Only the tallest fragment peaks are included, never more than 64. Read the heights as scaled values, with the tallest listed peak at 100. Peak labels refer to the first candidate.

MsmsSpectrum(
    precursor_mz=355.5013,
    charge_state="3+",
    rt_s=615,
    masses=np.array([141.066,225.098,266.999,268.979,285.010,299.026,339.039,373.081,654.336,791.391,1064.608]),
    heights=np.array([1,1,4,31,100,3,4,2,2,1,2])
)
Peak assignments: y5 at 654.336 | y6 at 791.391
Hits: {"GESHDNHRL": 0.90}
Calculated monoisotopic mass: 1063.4795 Da
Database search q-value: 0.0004
Protein: Integrin alpha-1 (ITGA1, P56199)
Protein positions: 282-290
Residues whose order the peaks leave open: G1-S3, D5-L9

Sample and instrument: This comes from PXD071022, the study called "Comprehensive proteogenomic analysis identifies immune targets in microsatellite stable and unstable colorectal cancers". Organism(s): Homo sapiens. Conditions of this sample: material: primary tumor tissue (colon); clinical group: colorectal adenocarcinoma; extract: HLA class I peptides (W6/32 immunoprecipitation). Digestion: none; peptides measured without protease treatment. The measurements were made on Orbitrap Ascend.